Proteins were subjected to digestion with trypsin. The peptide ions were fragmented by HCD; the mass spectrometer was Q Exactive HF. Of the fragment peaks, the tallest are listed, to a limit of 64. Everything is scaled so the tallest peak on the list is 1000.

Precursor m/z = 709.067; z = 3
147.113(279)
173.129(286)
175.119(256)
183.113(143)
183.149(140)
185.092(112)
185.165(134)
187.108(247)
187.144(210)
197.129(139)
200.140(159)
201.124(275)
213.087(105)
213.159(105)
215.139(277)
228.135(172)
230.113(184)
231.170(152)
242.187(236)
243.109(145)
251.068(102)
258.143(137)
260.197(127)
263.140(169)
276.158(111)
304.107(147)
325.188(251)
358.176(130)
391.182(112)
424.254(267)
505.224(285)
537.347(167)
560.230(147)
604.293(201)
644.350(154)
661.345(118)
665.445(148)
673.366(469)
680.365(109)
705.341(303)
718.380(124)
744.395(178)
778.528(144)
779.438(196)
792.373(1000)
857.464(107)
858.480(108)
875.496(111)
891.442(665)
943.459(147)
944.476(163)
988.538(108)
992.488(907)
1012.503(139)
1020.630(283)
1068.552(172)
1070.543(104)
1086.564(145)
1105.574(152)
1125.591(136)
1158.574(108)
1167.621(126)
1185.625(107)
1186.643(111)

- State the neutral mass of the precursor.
  Neutral mass = 3 × (m/z − 1.00728) = 2124.179 Da.

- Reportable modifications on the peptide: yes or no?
  No.

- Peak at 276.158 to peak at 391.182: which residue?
  Subtraction gives 115.024, which matches the residue mass of aspartate (D) (115.027).

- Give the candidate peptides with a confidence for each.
  1. LKPLNVINQLTVSTVNDEK | firm

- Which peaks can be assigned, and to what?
  147.113 y1, 242.187 b2, 258.143 y2-H2O, 276.158 y2, 325.188 internal PLN, 391.182 y3, 424.254 internal PLNV, 505.224 y4, 604.293 y5, 705.341 y6, 792.373 y7, 891.442 y8, 992.488 y9, 1020.630 b9, 1105.574 y10

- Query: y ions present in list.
  y1, y2, y3, y4, y5, y6, y7, y8, y9 and y10.

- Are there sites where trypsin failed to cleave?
  No.